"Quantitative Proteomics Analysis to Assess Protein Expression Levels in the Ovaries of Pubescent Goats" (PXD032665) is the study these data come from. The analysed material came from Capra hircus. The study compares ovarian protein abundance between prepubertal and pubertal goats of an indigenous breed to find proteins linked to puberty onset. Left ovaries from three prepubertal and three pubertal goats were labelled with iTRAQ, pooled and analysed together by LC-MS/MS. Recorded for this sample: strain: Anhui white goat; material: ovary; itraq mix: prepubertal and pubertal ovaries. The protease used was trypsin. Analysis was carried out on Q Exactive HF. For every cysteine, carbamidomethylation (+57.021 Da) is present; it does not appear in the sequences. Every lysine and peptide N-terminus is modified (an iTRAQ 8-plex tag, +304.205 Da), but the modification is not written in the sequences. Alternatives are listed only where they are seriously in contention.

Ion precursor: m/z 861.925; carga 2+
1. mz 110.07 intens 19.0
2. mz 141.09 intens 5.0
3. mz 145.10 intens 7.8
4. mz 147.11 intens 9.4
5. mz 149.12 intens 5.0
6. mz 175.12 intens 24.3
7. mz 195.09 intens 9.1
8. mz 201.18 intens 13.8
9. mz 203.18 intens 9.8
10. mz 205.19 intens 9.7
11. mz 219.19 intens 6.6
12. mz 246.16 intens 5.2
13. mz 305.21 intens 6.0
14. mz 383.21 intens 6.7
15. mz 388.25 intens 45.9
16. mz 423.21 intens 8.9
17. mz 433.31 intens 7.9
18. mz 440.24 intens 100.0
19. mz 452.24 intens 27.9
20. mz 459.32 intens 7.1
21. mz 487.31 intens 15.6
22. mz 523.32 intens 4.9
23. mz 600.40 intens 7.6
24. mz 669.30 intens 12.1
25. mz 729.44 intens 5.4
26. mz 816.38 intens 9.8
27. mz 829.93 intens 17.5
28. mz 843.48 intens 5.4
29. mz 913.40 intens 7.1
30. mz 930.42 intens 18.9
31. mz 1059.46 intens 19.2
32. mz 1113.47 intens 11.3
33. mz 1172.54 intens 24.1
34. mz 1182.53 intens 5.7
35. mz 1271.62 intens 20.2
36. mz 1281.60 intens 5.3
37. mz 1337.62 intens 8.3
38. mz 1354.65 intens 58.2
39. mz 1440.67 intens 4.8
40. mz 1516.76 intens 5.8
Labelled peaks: 440.24: y4, 452.24: b1, 175.12: y1, 1172.54: y11, 1271.62: y12, 1059.46: y10, 110.07: H immonium, 930.42: y9, 829.93: parent-CH4SO²⁺, 487.31: b2-CH4SO, 669.30: y7, 816.38: y8, 195.09: GH internal, 423.21: y4-NH3, 600.40: b3-CH4SO, 913.40: y9-NH3, 383.21: y3, 729.44: b4-CH4SO, 246.16: y2, 523.32: a2
Best match: M(ox)VLENFGGDGHAR - confident, 99%
Modifications: oxidation on M1
Chemical formula: C66[13C]7H115N22[15N]O23S
Calculated monoisotopic mass: 1721.8462 Da
Bond coverage: 10 of 12
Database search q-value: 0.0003
Measured neutral mass: 1721.835 Da